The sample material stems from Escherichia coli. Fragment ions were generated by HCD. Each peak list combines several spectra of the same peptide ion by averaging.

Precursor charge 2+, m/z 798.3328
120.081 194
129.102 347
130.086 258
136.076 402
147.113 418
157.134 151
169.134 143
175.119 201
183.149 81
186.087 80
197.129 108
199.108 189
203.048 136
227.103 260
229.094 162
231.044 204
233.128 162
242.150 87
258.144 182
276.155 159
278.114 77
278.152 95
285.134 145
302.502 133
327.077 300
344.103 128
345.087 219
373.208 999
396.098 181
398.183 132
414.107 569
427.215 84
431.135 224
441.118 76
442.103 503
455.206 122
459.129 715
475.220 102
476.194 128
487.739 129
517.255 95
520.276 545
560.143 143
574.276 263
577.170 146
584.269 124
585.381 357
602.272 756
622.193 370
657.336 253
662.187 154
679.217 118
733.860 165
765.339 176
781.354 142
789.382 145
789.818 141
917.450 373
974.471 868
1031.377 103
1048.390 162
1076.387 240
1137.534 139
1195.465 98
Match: C[+39.9949]SNNYGPYHFPEK
Conf.: secure, 99%
Mods: cyclised carbamidomethylation on C1; Theoretical neutral mass: 1594.6511 Da
Peak identities: 120.081: imm F; 129.102: y1-H2O+; 130.086: y1-NH3+; 136.076: imm Y; 147.113: y1+; 199.108: int PE-CO; 203.048: a2+; 227.103: int PE; 229.094: int NN; 231.044: b2+; 258.144: y2-H2O+; 276.155: y2+; 278.114: int NY; 285.134: int HF; 327.077: b3-H2O+; 345.087: b3+; 373.208: y3+; 398.183: int PYH; 431.135: a4+; 441.118: b4-H2O+; 442.103: b4-NH3+; 455.206: int GPYH; 459.129: b4+; 487.739: y8++; 520.276: y4+; 622.193: b5+; 657.336: y5+; 662.187: b6-NH3+; 679.217: b6+; 789.818: precursor-NH3++; 917.450: y7+; 974.471: y8+; 1048.390: a9+; 1076.387: b9+; 1137.534: y9+